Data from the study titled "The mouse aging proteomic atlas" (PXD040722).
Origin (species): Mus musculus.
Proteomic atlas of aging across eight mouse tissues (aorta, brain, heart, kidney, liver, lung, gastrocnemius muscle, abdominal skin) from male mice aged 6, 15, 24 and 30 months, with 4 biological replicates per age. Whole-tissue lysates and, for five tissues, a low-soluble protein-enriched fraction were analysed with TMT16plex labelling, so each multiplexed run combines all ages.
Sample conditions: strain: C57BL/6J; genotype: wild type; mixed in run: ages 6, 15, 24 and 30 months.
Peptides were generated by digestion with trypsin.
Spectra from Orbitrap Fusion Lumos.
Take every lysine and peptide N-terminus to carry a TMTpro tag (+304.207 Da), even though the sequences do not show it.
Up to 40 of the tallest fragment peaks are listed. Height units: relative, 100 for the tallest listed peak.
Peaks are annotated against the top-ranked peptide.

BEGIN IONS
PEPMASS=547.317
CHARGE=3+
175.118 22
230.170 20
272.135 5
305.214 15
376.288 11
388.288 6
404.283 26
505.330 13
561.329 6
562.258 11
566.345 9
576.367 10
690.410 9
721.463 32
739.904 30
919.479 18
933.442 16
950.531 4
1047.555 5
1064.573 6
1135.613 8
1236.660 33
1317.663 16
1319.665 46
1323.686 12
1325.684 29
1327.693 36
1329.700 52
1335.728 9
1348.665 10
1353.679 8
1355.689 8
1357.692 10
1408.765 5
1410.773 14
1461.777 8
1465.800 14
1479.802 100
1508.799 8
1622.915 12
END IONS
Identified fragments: 175.118 [y1]; 272.135 [y2-NH3]; 305.214 [intact tag]; 376.288 [a1]; 404.283 [b1]; 505.330 [b2]; 576.367 [b3]; 690.410 [b4]; 721.463 [y3]; 919.479 [b6]; 950.531 [y5]; 1047.555 [y6-NH3]; 1064.573 [y6]; 1135.613 [y7]; 1236.660 [y8]
Candidate peptides: {"VTANNDKNR": "99%"}
Elemental formula: C56[13C]14H120N18[15N]4O22 | Calculated monoisotopic mass: 1638.9299 Da | Cleavages seen: 6 of 8 | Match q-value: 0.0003 | Source protein: Filamin-A (Flna, Q8BTM8) | Position in protein: 332-340 | Protein's organism: Mus musculus | Measured neutral mass: 1638.929 Da | Residues the ladder does not order: N5-D6, K7-N8